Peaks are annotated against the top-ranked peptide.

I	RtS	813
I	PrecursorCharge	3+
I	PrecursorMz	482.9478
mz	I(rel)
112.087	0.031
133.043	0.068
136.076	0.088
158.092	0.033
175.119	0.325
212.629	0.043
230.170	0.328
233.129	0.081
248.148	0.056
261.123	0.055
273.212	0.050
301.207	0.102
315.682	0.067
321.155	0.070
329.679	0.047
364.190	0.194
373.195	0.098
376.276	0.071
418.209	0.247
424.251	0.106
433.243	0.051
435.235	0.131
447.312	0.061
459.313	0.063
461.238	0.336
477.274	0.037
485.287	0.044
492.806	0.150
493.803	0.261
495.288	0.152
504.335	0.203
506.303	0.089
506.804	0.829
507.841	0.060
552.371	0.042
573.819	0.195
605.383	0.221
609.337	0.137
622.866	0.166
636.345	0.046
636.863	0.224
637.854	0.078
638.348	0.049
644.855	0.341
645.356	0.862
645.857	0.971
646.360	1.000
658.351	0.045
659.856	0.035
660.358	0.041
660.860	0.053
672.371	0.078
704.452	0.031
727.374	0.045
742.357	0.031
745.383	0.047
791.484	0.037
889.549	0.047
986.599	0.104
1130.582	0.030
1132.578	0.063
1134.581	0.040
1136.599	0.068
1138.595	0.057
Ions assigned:
112.087,imm R-NH3
133.043,imm C(cam)
136.076,imm Y
158.092,y1-NH3
175.119,y1
230.170,whole tag
273.212,a1
301.207,b1
321.155,y2-NH3
418.209,y3-NH3
433.243,a2
435.235,y3
461.238,b2
477.274,precursor-NH3^3
485.287,y6-NH3^2
493.803,y6^2
506.804,b5^2
552.371,internal PPK[+229.1629]
573.819,y7^2
636.863,b7^2
889.549,y5
986.599,y6
Possible peptides:
1) [+229.1629]-AC[+57.0215]PPK[+229.1629]PYR (99%)
Mass error: -0.2 ppm | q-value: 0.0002 | Protein match: Dynein axonemal heavy chain 8 (DNAH8, Q96JB1) | Position in protein: 3794-3801 | Species: Homo sapiens | Neutral mass: 1445.822 Da

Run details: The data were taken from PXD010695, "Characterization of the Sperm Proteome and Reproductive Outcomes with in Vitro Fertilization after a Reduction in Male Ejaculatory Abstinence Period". The material is from Homo sapiens. Conditions of this sample: material: sperm from semen; clinical group: normal. The digestion used trypsin. Fragmentation by HCD; spectra measured on Orbitrap Fusion.